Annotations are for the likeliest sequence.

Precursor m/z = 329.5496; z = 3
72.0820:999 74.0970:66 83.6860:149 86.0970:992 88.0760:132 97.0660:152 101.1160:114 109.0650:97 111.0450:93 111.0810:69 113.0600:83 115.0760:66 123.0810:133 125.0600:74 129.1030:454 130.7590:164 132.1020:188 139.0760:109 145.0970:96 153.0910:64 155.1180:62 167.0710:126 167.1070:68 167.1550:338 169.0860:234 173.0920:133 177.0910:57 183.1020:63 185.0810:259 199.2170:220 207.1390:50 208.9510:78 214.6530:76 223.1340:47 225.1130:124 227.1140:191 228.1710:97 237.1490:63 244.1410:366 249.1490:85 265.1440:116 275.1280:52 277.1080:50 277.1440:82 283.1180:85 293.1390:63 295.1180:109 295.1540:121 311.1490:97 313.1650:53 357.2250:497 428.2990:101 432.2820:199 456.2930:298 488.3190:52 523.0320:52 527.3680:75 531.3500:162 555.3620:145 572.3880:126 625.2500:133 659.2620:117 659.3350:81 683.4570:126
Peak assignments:
132.1020  y(1)+
432.2820  y(4)+
531.3500  y(5)+
244.1410  b(2)+
357.2250  b(3)+
456.2930  b(4)+
555.3620  b(5)+
683.4570  b(6)+
227.1140  b(2)-NH3+
428.2990  a(4)+
527.3680  a(5)+
145.0970  internal-TA-CO
173.0920  internal-TA
228.1710  internal-VK
72.0820  V immonium
86.0970  L/I immonium
Candidates: {"SRLVVKTAL": "99%"}
Formula: C44H83N13O12 | Monoisotopic mass: 985.6284 Da | Matched intensity: 47% | Backbone bonds with an ion: 6 of 8 | Precursor neutral mass: 985.627 Da | Order not shown by the fragments: S1-R2, T7-A8

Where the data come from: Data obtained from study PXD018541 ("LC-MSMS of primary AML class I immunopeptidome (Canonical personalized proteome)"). The sample was prepared from Homo sapiens. Sample details: material: leukemic blasts; clinical group: acute myeloid leukemia; extract: MHC class I peptides. The peptides went into the measurement without being digested by a protease. MS used: Q Exactive HF.